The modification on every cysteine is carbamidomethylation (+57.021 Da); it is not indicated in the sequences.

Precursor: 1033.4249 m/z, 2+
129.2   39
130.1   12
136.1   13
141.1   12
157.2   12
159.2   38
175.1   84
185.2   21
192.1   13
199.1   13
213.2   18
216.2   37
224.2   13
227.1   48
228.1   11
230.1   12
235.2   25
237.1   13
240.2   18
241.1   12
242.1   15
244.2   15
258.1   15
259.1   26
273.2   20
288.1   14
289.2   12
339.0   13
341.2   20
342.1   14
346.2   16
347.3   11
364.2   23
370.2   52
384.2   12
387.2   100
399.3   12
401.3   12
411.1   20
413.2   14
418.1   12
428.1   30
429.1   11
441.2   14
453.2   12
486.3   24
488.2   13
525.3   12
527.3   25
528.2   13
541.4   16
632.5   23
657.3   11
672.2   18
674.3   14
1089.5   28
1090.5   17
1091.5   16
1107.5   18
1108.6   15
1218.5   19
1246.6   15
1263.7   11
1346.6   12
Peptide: NTGWTCQECQEWVPDR
Reliability: 0.99
Not ruled out: -
Precursor error: -3.2 ppm | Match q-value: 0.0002 | Species: Homo sapiens | Precursor neutral mass: 2064.835 Da | Residues the ladder does not order: N1-T2, W4-C6, C9-E11, P14-D15
Peak annotations: y1-H2O = 157.2 | imm W = 159.2 | y1 = 175.1 | b2-NH3 = 199.1 | b2 = 216.2 | b3 = 273.2 | y3-NH3 = 370.2 | y3 = 387.2 | b4-H2O = 441.2 | y4 = 486.3 | y5 = 672.2 | y8 = 1089.5 | y8 iso1 = 1090.5 | y9 = 1218.5 | y10 = 1346.6

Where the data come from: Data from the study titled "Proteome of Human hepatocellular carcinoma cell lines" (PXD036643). The sample originates from Homo sapiens. Cells lysed in T-PER with sonication, FASP trypsin digestion, high-pH reversed-phase tip fractionation into six fractions; nanoLC C18 80-min gradient on Orbitrap Fusion Lumos, DDA with HCD and ion-trap MS2. Sample details: run type: fraction series; strain: HCCLM3; material: cultured cells; health: hepatocellular carcinoma; medium: DMEM with 10% fetal bovine serum; extract: whole-cell lysate tryptic peptides, high-pH reversed-phase fractionated; fraction: 3. Proteolysis was carried out with trypsin. Fragmented using HCD. The fragment scans are low resolution (about ±0.5 m/z).